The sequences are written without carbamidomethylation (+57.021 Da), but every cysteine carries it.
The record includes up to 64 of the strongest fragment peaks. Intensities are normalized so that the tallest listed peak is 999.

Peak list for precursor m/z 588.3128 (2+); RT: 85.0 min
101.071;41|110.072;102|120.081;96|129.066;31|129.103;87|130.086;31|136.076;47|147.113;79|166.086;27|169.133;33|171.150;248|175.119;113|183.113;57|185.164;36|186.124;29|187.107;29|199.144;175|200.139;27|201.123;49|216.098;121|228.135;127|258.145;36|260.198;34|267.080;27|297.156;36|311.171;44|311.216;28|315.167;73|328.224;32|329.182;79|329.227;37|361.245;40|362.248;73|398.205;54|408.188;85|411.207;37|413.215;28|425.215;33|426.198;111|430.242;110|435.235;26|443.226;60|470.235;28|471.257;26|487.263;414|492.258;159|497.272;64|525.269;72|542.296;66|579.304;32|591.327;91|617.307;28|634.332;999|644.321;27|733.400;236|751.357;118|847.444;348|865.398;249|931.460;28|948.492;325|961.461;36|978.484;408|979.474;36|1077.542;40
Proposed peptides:
* AGVTNVFGPGTR (almost certain)
Matched intensity: 59%
Bond coverage: 8 of 11
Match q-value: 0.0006
Protein match: Methylmalonyl-CoA mutase, mitochondrial (MUT, A0A8V0Y0K4)
Assignments:
a2+	101.071
Imm-F	120.081
b2+	129.066
y1+	175.119
int VT-H2O	183.113
a3+	200.139
int VT	201.123
int TN	216.098
b3+	228.135
int GVT	258.145
int VTN-H2O	297.156
b4-H2O+	311.171
int VTN	315.167
b4+	329.182
y4-NH3+	413.215
b5-H2O+	425.215
b5-NH3+	426.198
y4+	430.242
b5+	443.226
y5-NH3+	470.235
y5+	487.263
b6-NH3+	525.269
b6+	542.296
p-H2O++	579.304
y6-NH3+	617.307
y6+	634.332
y7+	733.400
y8+	847.444
y9-NH3+	931.460
y9+	948.492
Probable co-eluting peptide: VVLNCVGPYR [z=2] - b2+ 199.144, y3+ 435.235, y4+ 492.258, y5+ 591.327, y6+ 751.357, y7+ 865.398, y8+ 978.484

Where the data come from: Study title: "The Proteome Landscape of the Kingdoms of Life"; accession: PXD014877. Recorded for this sample: organism: Gallus gallus; fraction: high-pH fraction 7. The sample was digested using trypsin. Which instrument and fragmentation? Q Exactive and HCD.